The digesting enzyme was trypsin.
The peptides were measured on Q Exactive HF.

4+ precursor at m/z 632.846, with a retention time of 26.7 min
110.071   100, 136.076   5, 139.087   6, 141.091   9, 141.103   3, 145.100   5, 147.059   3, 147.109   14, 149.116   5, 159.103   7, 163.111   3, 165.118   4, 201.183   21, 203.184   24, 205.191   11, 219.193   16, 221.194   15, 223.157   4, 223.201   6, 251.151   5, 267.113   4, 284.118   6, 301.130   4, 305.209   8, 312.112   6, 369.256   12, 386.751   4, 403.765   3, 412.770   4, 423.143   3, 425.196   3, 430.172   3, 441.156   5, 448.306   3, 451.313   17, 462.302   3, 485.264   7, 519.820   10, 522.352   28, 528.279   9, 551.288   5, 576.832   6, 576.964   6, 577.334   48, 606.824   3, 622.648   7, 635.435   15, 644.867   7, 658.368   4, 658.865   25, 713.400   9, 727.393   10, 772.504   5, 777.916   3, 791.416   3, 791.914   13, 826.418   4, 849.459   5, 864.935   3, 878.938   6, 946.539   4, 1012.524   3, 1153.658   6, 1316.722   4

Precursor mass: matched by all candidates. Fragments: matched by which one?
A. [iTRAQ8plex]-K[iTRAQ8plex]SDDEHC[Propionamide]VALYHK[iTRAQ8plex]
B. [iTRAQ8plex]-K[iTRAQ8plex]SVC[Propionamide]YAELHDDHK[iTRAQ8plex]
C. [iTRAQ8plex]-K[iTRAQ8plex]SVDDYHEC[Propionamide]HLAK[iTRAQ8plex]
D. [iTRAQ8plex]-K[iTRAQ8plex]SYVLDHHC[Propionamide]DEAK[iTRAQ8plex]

C, which is [iTRAQ8plex]-K[iTRAQ8plex]SVDDYHEC[Propionamide]HLAK[iTRAQ8plex].

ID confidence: 90%
Annotation:
* 110.071 = immonium H
* 136.076 = immonium Y
* 251.151 = HL internal
* 284.118 = C[Propionamide]H-CO internal
* 301.130 = YH internal
* 305.209 = whole tag
* 312.112 = C[Propionamide]H internal
* 369.256 = b1²⁺
* 386.751 = y4²⁺
* 403.765 = b2-H2O²⁺
* 412.770 = b2²⁺
* 423.143 = HEC[Propionamide]-H2O internal
* 425.196 = C[Propionamide]HL internal
* 430.172 = YHE internal
* 441.156 = HEC[Propionamide] internal
* 451.313 = y1
* 485.264 = b7³⁺
* 519.820 = b4²⁺
* 522.352 = y2
* 528.279 = b8³⁺
* 577.334 = b5²⁺
* 606.824 = y7²⁺
* 635.435 = y3
* 658.865 = b6²⁺
* 727.393 = b7²⁺
* 791.914 = b8²⁺
* 878.938 = b9²⁺
* 946.539 = y5
* 1153.658 = b5
* 1316.722 = b6